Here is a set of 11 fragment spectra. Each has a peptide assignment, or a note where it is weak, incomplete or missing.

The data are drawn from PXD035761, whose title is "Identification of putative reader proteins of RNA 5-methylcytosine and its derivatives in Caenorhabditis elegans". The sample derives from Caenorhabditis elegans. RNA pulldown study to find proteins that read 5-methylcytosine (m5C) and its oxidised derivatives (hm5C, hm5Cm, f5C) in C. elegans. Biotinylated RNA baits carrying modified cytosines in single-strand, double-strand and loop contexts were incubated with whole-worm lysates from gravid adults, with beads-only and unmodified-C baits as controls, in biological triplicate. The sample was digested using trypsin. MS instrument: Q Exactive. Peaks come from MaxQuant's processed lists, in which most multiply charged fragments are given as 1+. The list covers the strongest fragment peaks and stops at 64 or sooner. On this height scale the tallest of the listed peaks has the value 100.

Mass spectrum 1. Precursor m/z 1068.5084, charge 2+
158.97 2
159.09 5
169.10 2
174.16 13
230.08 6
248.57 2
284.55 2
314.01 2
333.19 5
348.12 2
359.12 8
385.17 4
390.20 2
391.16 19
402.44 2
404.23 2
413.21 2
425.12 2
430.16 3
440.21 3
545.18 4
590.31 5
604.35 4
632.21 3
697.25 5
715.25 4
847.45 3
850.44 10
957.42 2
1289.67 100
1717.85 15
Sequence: NDEADSTIPGGLDFLTVENK picked at isotope +1
Conf.: 0.90
Peak annotations:
158.97 2 ?
159.09 5 ?
169.10 2 ?
174.16 13 ?
230.08 6 b(2)
248.57 2 ?
284.55 2 ?
314.01 2 ?
333.19 5 ?
348.12 2 ?
359.12 8 b(3)
385.17 4 ?
390.20 2 y(3)
391.16 19 ?
402.44 2 ?
404.23 2 ?
413.21 2 ?
425.12 2 ?
430.16 3 b(4)
440.21 3 int(PGGLD)
545.18 4 b(5)
590.31 5 y(5)
604.35 4 ?
632.21 3 b(6)
697.25 5 ?
715.25 4 b(7)-H2O
847.45 3 ?
850.44 10 ?
957.42 2 ?
1289.67 100 y(12)
1717.85 15 ?

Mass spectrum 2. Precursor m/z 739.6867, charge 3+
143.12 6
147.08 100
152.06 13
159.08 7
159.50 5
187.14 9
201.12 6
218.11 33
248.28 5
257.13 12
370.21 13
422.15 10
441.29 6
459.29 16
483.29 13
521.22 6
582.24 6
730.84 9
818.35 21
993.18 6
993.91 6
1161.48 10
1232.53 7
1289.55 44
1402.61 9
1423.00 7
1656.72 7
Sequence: IDRC[Carbamidomethyl]DSALDDAGLGAQLIDAQ
Conf.: 0.90
Peak annotations:
143.12 6 ?
147.08 100 y(1)
152.06 13 ?
159.08 7 int(SA)
159.50 5 ?
187.14 9 ?
201.12 6 a(2)
218.11 33 y(2)
248.28 5 ?
257.13 12 int(GAQ)
370.21 13 int(LGAQ)
422.15 10 ?
441.29 6 ?
459.29 16 ?
483.29 13 ?
521.22 6 ?
582.24 6 ?
730.84 9 ?
818.35 21 b(7)
993.18 6 ?
993.91 6 ?
1161.48 10 b(10)
1232.53 7 b(11)
1289.55 44 b(12)
1402.61 9 b(13)
1423.00 7 ?
1656.72 7 ?

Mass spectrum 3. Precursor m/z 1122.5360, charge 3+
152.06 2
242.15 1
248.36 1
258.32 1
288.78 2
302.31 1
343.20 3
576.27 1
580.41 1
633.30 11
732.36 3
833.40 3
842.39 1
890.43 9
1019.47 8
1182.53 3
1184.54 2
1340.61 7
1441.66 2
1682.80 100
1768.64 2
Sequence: unassigned

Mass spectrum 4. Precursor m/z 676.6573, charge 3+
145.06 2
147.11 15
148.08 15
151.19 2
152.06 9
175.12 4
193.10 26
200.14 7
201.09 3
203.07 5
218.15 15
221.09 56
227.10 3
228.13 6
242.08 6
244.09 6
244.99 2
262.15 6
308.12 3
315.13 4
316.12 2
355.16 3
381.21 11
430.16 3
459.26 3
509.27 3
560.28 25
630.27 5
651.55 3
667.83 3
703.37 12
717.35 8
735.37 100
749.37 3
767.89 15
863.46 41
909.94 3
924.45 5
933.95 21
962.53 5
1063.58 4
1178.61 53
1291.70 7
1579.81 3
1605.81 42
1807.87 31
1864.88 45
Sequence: YGSDAENIS[Formyl]TVKPEQYAK
Conf.: 0.80
Other candidates: YGSDAENIST[Formyl]VKPEQYAK, probability 0.10
Peak annotations (best match):
145.06 2 int(GS)
147.11 15 y(1)
148.08 15 ?
151.19 2 ?
152.06 9 ?
175.12 4 ?
193.10 26 a(2)
200.14 7 y(2)-H2O
201.09 3 int(AE)
203.07 5 int(SD)
218.15 15 y(2)
221.09 56 b(2)
227.10 3 int(PE)
228.13 6 int(NI)
242.08 6 ?
244.09 6 int(EN)
244.99 2 ?
262.15 6 ?
308.12 3 b(3)
315.13 4 int(AEN)
316.12 2 int(DAE)
355.16 3 int(PEQ)
381.21 11 y(3)
430.16 3 int(DAEN)
459.26 3 ?
509.27 3 y(4)
560.28 25 ?
630.27 5 ?
651.55 3 ?
667.83 3 ?
703.37 12 y(12)++
717.35 8 y(6)-H2O
735.37 100 y(6)
749.37 3 ?
767.89 15 y(13)++
863.46 41 y(7)
909.94 3 ?
924.45 5 y(17)-NH3++
933.95 21 ?
962.53 5 y(8)
1063.58 4 y(9)
1178.61 53 y(10)
1291.70 7 y(11)
1579.81 3 ?
1605.81 42 y(14)
1807.87 31 y(16)
1864.88 45 y(17)

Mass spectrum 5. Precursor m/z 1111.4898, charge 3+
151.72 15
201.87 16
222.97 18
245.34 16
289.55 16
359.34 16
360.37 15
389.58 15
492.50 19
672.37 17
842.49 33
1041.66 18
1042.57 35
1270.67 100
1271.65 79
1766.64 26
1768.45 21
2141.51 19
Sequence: EERDPELMEEDADVDQC[Carbamidomethyl]PMAEGLQQQLR picked at isotope +1
Conf.: 0.60
Peak annotations:
151.72 15 ?
201.87 16 ?
222.97 18 ?
245.34 16 ?
289.55 16 ?
359.34 16 ?
360.37 15 ?
389.58 15 ?
492.50 19 ?
672.37 17 y(5)
842.49 33 y(7)
1041.66 18 ?
1042.57 35 y(9)
1270.67 100 y(11)
1271.65 79 ?
1766.64 26 ?
1768.45 21 ?
2141.51 19 ?

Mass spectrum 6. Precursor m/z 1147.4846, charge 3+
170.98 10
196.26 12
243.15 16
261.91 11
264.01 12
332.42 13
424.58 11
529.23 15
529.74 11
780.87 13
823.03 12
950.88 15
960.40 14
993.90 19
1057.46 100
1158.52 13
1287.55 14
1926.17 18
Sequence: IWDQVRDDEYYADGDYFETPGDYDFTSR picked at isotope +2
Conf.: 0.60
Peak annotations:
170.98 10 ?
196.26 12 ?
243.15 16 ?
261.91 11 ?
264.01 12 ?
332.42 13 ?
424.58 11 ?
529.23 15 y(9)++
529.74 11 ?
780.87 13 ?
823.03 12 ?
950.88 15 ?
960.40 14 y(8)
993.90 19 ?
1057.46 100 y(9)
1158.52 13 ?
1287.55 14 y(11)
1926.17 18 ?

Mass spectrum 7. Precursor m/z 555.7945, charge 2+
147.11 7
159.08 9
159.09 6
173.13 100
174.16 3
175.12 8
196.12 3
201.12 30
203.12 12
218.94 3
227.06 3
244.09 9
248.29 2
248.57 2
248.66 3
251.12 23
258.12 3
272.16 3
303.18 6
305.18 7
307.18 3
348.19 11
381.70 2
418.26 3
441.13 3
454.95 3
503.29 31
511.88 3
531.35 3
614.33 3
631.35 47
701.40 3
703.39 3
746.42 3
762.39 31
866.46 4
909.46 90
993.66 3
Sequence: TVFMQSLAGR picked at isotope +1
Conf.: 0.99
Peak annotations:
147.11 7 ?
159.08 9 ?
159.09 6 ?
173.13 100 a(2)
174.16 3 ?
175.12 8 y(1)
196.12 3 ?
201.12 30 b(2)
203.12 12 ?
218.94 3 ?
227.06 3 ?
244.09 9 ?
248.29 2 ?
248.57 2 ?
248.66 3 ?
251.12 23 ?
258.12 3 ?
272.16 3 ?
303.18 6 y(3)
305.18 7 ?
307.18 3 y(6)-H2O++
348.19 11 b(3)
381.70 2 y(7)++
418.26 3 ?
441.13 3 ?
454.95 3 ?
503.29 31 y(5)
511.88 3 ?
531.35 3 ?
614.33 3 y(6)-NH3
631.35 47 y(6)
701.40 3 ?
703.39 3 ?
746.42 3 ?
762.39 31 y(7)
866.46 4 ?
909.46 90 y(8)
993.66 3 ?

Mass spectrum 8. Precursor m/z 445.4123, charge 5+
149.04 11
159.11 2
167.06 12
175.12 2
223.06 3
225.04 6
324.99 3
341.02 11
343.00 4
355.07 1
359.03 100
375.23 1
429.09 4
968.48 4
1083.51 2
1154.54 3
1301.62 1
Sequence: TYRN[Deamidated]ASVEFADAHDRWQR
Conf.: 0.70
Other candidates: TYR[Deamidated]NASVEFADAHDRWQR, probability 0.05
Peak annotations (best match):
149.04 11 ?
159.11 2 ?
167.06 12 ?
175.12 2 y(1)
223.06 3 ?
225.04 6 ?
324.99 3 ?
341.02 11 ?
343.00 4 ?
355.07 1 ?
359.03 100 ?
375.23 1 ?
429.09 4 ?
968.48 4 y(7)
1083.51 2 y(8)
1154.54 3 y(9)
1301.62 1 y(10)

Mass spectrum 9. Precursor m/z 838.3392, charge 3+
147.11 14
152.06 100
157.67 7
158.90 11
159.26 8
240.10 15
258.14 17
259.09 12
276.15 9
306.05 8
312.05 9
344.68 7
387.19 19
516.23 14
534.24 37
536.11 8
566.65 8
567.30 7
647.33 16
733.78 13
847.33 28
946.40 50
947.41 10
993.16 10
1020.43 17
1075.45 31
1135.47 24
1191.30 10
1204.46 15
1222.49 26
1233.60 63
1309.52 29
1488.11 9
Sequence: KEEEN[Deamidated]DTVEESSDDEEIEEEK
Conf.: 0.85
Peak annotations:
147.11 14 y(1)
152.06 100 ?
157.67 7 ?
158.90 11 ?
159.26 8 ?
240.10 15 ?
258.14 17 b(2)
259.09 12 int(EE)
276.15 9 y(2)
306.05 8 ?
312.05 9 ?
344.68 7 ?
387.19 19 b(3)
516.23 14 b(4)
534.24 37 y(4)
536.11 8 ?
566.65 8 ?
567.30 7 ?
647.33 16 y(5)
733.78 13 ?
847.33 28 b(7)
946.40 50 b(8)
947.41 10 ?
993.16 10 ?
1020.43 17 y(8)
1075.45 31 b(9)
1135.47 24 y(9)
1191.30 10 ?
1204.46 15 b(10)
1222.49 26 y(10)
1233.60 63 ?
1309.52 29 y(11)
1488.11 9 ?

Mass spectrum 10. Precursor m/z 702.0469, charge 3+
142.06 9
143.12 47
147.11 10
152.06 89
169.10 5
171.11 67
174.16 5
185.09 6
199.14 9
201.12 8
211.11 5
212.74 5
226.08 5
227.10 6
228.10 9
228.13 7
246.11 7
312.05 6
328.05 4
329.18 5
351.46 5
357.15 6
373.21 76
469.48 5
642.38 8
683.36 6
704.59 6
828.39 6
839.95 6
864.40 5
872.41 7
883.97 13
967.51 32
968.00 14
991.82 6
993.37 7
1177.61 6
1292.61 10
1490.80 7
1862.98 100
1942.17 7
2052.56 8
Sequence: AVAPSSLISH[Carbamidomethyl]DDLVVGLPEK
Conf.: 0.30
Peak annotations:
142.06 9 ?
143.12 47 a(2)
147.11 10 y(1)
152.06 89 ?
169.10 5 int(AP)
171.11 67 b(2)
174.16 5 ?
185.09 6 int(PS)
199.14 9 int(VV)
201.12 8 int(SL)
211.11 5 ?
212.74 5 ?
226.08 5 ?
227.10 6 int(PE)
228.10 9 ?
228.13 7 ?
246.11 7 ?
312.05 6 ?
328.05 4 ?
329.18 5 ?
351.46 5 ?
357.15 6 ?
373.21 76 y(3)
469.48 5 ?
642.38 8 y(6)
683.36 6 y(12)++
704.59 6 ?
828.39 6 ?
839.95 6 y(15)++
864.40 5 ?
872.41 7 ?
883.97 13 ?
967.51 32 y(18)++
968.00 14 ?
991.82 6 ?
993.37 7 ?
1177.61 6 ?
1292.61 10 ?
1490.80 7 ?
1862.98 100 y(17)
1942.17 7 ?
2052.56 8 ?

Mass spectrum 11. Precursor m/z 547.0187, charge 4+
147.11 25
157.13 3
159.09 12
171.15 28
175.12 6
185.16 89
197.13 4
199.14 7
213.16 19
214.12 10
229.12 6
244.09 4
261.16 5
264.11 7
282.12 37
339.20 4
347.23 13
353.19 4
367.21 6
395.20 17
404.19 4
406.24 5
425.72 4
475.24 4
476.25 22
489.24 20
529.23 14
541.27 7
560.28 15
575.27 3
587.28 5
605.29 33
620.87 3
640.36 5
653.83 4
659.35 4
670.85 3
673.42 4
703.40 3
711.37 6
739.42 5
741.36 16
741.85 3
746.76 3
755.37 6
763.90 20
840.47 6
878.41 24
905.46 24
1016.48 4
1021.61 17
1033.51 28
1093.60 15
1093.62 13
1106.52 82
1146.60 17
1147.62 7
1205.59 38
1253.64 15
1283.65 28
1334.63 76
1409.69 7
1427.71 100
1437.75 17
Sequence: GERPTEHAVEVEFVEGSANK
Conf.: 0.99
Peak annotations:
147.11 25 y(1)
157.13 3 ?
159.09 12 ?
171.15 28 ?
175.12 6 ?
185.16 89 ?
197.13 4 ?
199.14 7 ?
213.16 19 ?
214.12 10 ?
229.12 6 ?
244.09 4 ?
261.16 5 y(2)
264.11 7 ?
282.12 37 ?
339.20 4 ?
347.23 13 ?
353.19 4 ?
367.21 6 ?
395.20 17 ?
404.19 4 b(7)++
406.24 5 ?
425.72 4 ?
475.24 4 ?
476.25 22 y(5)
489.24 20 b(9)++
529.23 14 ?
541.27 7 b(5)
560.28 15 ?
575.27 3 ?
587.28 5 y(6)-H2O
605.29 33 y(6)
620.87 3 ?
640.36 5 ?
653.83 4 ?
659.35 4 ?
670.85 3 ?
673.42 4 ?
703.40 3 ?
711.37 6 ?
739.42 5 ?
741.36 16 b(13)++
741.85 3 ?
746.76 3 ?
755.37 6 ?
763.90 20 ?
840.47 6 ?
878.41 24 b(8)
905.46 24 ?
1016.48 4 ?
1021.61 17 ?
1033.51 28 ?
1093.60 15 ?
1093.62 13 ?
1106.52 82 b(10)
1146.60 17 ?
1147.62 7 ?
1205.59 38 b(11)
1253.64 15 ?
1283.65 28 ?
1334.63 76 b(12)
1409.69 7 ?
1427.71 100 ?
1437.75 17 ?